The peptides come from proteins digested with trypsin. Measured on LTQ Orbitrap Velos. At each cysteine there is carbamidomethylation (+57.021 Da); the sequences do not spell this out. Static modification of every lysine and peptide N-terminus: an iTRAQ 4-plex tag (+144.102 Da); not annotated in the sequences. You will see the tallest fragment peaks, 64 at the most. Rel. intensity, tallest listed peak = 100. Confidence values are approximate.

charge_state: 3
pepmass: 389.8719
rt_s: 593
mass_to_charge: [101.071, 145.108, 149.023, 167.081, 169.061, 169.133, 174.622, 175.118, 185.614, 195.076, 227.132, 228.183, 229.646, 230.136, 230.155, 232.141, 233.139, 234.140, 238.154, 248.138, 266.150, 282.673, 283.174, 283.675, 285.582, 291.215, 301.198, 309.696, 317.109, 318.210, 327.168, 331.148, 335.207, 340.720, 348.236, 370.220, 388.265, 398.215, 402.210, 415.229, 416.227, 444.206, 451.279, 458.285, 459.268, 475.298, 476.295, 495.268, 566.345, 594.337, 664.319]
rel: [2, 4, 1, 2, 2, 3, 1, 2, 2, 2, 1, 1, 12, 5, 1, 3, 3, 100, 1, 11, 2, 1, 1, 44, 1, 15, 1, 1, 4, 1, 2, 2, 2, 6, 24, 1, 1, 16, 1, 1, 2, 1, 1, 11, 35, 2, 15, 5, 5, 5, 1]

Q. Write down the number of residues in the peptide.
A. The peptide is 8 residues long.

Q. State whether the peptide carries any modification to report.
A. Yes: phosphorylation on S3.

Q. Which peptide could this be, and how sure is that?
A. SPS[+79.9663]PVQGK (0.95)

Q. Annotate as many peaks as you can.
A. 101.071 imm Q; 145.108 tag ion; 174.622 y2 2+; 230.136 y3-NH3 2+; 232.141 b1; 291.215 y1; 301.198 a2; 348.236 y2; 398.215 b3-H3PO4; 458.285 y3-H2O; 459.268 y3-NH3; 476.295 y3; 495.268 b4-H3PO4; 594.337 b5-H3PO4

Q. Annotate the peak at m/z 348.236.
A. The peak at m/z 348.236 comes from y2, that is, the last 2 residues (GK), charge 1+.

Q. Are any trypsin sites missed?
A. Missed sites: 0.

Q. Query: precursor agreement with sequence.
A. The m/z calculates to 389.8720, so the error is -0.1 ppm.

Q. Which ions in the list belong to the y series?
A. y1, y2 and y3.